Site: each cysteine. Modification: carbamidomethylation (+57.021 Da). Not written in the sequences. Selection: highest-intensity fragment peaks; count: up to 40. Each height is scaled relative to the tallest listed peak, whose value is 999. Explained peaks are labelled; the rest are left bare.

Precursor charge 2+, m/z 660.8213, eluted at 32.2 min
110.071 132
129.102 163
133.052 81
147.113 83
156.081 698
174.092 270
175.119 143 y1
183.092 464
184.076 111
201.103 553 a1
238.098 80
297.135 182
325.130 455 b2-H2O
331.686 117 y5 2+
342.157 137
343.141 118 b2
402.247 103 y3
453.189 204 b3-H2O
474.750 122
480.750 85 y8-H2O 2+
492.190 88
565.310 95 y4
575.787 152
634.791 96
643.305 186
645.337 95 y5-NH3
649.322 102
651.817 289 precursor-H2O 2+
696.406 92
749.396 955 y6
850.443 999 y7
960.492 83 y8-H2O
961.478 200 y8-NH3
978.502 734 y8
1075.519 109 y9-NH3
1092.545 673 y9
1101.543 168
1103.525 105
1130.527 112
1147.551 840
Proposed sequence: (+42.01)-WNQTSPYNLR, 0.85; or other, 0.15
Modifications: acetylation on the N-terminus
Formula: C59H85N17O18
Matched intensity: 57%
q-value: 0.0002
Measured neutral mass: 1319.628 Da
Order not fixed by the main ion series: N8-L9

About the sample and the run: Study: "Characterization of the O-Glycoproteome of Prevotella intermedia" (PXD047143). Material from Prevotella intermedia ATCC 25611 = DSM 20706 was analysed. The proteins had been digested by trypsin. Data acquired on Orbitrap Fusion Lumos.